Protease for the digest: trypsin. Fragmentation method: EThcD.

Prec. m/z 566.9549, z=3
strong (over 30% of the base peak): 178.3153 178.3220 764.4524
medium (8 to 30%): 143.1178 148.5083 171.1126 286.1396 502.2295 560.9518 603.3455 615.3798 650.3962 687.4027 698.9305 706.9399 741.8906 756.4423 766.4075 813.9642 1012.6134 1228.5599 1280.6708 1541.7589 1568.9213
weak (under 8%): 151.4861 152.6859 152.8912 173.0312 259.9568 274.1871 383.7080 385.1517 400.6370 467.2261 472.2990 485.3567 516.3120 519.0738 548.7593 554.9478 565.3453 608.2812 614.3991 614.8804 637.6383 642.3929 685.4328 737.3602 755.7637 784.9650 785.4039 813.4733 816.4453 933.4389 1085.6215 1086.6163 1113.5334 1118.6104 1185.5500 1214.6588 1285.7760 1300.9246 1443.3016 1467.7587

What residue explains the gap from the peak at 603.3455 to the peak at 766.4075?
The residue matching the gap of 163.0620 is tyrosine (Y), residue mass 163.0633.

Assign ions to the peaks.
274.1871: y2 +VR
603.3455: y5 +DTL
766.4075: y6 +Y
383.7080: y6++
741.8906: y12++
472.2990: z4
1280.6708: z11
502.2295: b4
933.4389: b8
737.3602: c6
1113.5334: c9 +NVY
1228.5599: c10 +D
1541.7589: c13 +TLV
1467.7587: z12+H
385.1517: b3-H2O
560.9518: precursor-H2O+++

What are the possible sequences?
DTWVFANVYDTLVR
Estimated probability: 99%

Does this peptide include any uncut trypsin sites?
It has none.

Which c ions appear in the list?
c6, c9, c10 and c13.

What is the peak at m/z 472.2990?
m/z 472.2990 is labelled z4, which refers to the last 4 residues (TLVR), charge 1+.

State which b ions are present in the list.
b4 and b8.